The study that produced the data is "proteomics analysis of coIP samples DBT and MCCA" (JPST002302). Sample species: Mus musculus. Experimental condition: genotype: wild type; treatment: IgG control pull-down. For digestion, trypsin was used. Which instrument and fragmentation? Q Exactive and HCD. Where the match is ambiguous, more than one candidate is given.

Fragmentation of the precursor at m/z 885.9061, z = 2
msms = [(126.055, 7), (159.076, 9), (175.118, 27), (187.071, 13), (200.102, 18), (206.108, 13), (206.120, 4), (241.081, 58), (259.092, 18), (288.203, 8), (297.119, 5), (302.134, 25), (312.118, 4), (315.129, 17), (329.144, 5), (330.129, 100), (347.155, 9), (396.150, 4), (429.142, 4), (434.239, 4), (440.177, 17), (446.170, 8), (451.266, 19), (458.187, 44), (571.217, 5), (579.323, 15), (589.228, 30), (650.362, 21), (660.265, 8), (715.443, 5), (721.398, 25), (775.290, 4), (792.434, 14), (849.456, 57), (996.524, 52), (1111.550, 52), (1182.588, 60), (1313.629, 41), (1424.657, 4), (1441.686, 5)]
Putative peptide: [+42.0106]-TDAQMADFGAAAQYLR
Probability: 0.99
Molecular formula: C76H115N21O26S
Protein match: Myosin-6 (Myh6, Q02566)
Order not fixed by the main ion series: T1-D2
Assigned peaks: 159.076 int(DA-CO) | 175.118 y1 | 187.071 int(DA) | 200.102 int(AQ) | 241.081 b2-H2O | 259.092 b2 | 288.203 y2 | 302.134 a3 | 312.118 b3-H2O | 315.129 int(DAQ) | 330.129 b3 | 434.239 y3-NH3 | 440.177 b4-H2O | 446.170 int(DAQM) | 451.266 y3 | 458.187 b4 | 571.217 b5-H2O | 579.323 y4 | 589.228 b5 | 650.362 y5 | 660.265 b6 | 721.398 y6 | 775.290 b7 | 792.434 y7 | 849.456 y8 | 996.524 y9 | 1111.550 y10 | 1182.588 y11 | 1313.629 y12 | 1424.657 y13-NH3 | 1441.686 y13